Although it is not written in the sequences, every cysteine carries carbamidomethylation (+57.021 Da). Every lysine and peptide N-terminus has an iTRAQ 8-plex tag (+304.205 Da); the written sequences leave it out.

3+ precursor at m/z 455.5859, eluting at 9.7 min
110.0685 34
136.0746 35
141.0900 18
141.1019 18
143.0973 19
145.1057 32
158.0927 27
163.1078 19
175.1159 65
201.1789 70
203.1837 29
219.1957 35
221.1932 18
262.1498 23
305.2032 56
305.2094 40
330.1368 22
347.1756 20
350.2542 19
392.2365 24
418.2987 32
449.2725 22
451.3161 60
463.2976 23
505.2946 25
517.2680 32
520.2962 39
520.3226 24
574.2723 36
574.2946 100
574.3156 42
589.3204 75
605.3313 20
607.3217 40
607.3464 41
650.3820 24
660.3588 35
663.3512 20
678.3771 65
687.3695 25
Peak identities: 574.2946 [y6], 589.3204 [b4-H2O], 175.1159 [y1], 678.3771 [b5], 607.3464 [b4], 305.2094 [whole tag], 520.2962 [b3], 660.3588 [b5-H2O], 517.2680 [y5], 158.0927 [y1-NH3], 687.3695 [y7], 449.2725 [b2], 330.1368 [y3-NH3]
Call: SGASALGGIGDR, confident, 99%
Modified residues: only the fixed ones
Elemental formula: C49[13C]7H97N18[15N]O20
Theoretical neutral mass: 1363.7362 Da
Order taken from the database: S1-G2, G8-D11

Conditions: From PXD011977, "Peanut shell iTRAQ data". Sample: Arachis hypogaea. Sample conditions: run type: fraction series; material: shell; extract: high-pH reversed-phase peptide fraction; itraq channels: mixed treatment conditions. The protease used was trypsin. Spectra were acquired on TripleTOF 5600.